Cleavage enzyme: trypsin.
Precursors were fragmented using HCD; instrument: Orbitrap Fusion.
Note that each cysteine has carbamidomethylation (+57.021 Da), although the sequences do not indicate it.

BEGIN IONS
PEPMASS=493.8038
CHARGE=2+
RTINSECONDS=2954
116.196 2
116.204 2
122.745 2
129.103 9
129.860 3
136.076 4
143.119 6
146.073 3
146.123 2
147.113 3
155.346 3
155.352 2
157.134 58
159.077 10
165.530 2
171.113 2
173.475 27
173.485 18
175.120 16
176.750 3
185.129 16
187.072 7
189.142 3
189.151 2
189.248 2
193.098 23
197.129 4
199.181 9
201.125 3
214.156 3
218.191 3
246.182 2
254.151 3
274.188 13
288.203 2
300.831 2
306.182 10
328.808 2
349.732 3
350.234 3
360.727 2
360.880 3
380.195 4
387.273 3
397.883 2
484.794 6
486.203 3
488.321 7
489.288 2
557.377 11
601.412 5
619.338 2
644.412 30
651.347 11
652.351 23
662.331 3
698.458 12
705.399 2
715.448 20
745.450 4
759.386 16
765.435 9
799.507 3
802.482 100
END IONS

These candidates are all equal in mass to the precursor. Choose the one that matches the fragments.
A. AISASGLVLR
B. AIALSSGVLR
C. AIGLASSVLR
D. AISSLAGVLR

Choice A, AISASGLVLR. Per candidate, the matched b and y ions number 8 for A, 5 for B, 6 for C and 6 for D.

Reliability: 0.99
Fragment matches: int GL-CO (143.119); a2 (157.134); int SA (159.077); int GL (171.113); y1 (175.120); b2 (185.129); int IS (201.125); b3-H2O (254.151); y2 (288.203); y3 (387.273); y5 (557.377); y6 (644.412); y7 (715.448); y8 (802.482)